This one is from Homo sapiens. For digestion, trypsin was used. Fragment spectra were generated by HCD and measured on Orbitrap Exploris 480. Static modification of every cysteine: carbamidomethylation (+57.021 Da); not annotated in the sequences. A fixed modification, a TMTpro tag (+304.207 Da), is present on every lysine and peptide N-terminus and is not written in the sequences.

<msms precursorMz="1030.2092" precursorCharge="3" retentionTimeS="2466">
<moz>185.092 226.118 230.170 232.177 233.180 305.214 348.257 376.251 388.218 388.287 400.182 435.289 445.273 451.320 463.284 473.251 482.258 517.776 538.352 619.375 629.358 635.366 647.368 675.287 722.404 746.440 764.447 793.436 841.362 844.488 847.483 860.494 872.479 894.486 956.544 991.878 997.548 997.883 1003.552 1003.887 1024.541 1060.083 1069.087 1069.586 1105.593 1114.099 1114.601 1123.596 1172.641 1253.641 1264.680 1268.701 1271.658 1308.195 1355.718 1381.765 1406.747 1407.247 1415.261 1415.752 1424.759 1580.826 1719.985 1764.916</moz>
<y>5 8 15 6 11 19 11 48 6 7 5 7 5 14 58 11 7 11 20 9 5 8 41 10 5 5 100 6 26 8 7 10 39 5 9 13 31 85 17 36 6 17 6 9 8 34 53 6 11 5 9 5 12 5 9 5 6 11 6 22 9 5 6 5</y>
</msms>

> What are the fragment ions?
185.092 int. SP | 226.118 int. PQ | 305.214 whole tag | 348.257 a1 | 376.251 b1 | 400.182 int. QPSS | 435.289 a2 | 445.273 b2-H2O | 451.320 y1 | 463.284 b2 | 538.352 y2 | 619.375 a4 | 629.358 b4-H2O | 647.368 b4 | 746.440 y4-H2O | 764.447 y4 | 844.488 a6 | 847.483 y5-H3PO4 | 860.494 y12-H3PO4^2+ | 872.479 b6 | 997.548 parent-H3PO4^3+ | 997.883 parent-H3PO4^3+ isotope | 1024.541 parent-NH3^3+ | 1060.083 y16-H3PO4^2+ | 1114.099 b18-H3PO4^2+ | 1114.601 b18-H3PO4^2+ isotope | 1172.641 y18-H3PO4^2+ | 1253.641 b10-H2O | 1264.680 y20-H3PO4^2+ | 1268.701 y8-H3PO4 | 1271.658 b10 | 1308.195 y21-H3PO4^2+ | 1719.985 y12-H3PO4

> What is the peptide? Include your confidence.
ASPSPQPSSQPLQIHRQT[Phospho]PESK 99%

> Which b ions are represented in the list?
b1, b2, b4, b6 and b10.

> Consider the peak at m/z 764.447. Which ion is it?
The m/z 764.447 peak is y4, meaning the last 4 residues (PESK), charge 1+.

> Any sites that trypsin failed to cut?
Cleavage did not occur after R16; the total is 1.

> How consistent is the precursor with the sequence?
Calculated m/z: 1030.2073; error: +1.9 ppm.